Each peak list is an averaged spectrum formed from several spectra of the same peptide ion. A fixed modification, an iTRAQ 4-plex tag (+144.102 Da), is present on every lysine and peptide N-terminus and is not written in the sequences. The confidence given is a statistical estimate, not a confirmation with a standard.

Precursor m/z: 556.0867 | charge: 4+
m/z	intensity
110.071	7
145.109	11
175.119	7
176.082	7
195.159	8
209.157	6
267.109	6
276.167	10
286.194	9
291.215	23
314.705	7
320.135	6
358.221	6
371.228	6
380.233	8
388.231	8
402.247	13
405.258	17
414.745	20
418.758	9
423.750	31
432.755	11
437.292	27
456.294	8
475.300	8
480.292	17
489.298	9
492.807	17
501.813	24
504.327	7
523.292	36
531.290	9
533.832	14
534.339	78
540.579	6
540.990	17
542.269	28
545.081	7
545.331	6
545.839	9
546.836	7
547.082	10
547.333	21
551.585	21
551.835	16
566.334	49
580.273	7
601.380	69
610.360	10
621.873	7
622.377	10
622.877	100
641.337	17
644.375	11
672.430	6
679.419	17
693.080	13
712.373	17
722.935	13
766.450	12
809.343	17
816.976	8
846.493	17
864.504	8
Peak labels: 145.109 [intact tag]; 209.157 [b1++]; 286.194 [b3-H2O++]; 291.215 [y1+]; 380.233 [b5-H2O++]; 388.231 [y2-NH3+]; 402.247 [int EK]; 405.258 [y2+]; 423.750 [b6-H2O++]; 432.755 [b6++]; 437.292 [y5++]; 480.292 [b7-H2O++]; 489.298 [b7++]; 492.807 [y6-H2O++]; 501.813 [y6++]; 504.327 [y3+]; 531.290 [int EEK]; 540.990 [b11+++]; 545.839 [b8++]; 551.585 [precursor-H2O++++]; 551.835 [precursor-NH3++++]; 566.334 [y7++]; 601.380 [y4+]; 610.360 [b9++]; 622.877 [y8++]; 644.375 [b14+++]; 672.430 [b4-H2O+]; 679.419 [y9++]; 722.935 [y10++]; 766.450 [y11++]; 816.976 [y12++]; 846.493 [b6-H2O+]; 864.504 [b6+]
Proposed peptide: KATTSSILEEKPVNK
Confidence: very strong, 99%
Chemical formula: C87[13C]12H173N23[15N]4O29
Monoisotopic mass: 2220.3177 Da
Order not shown by the fragments: A2-T3

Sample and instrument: Source organism: Plasmodium falciparum. Fragmentation: HCD.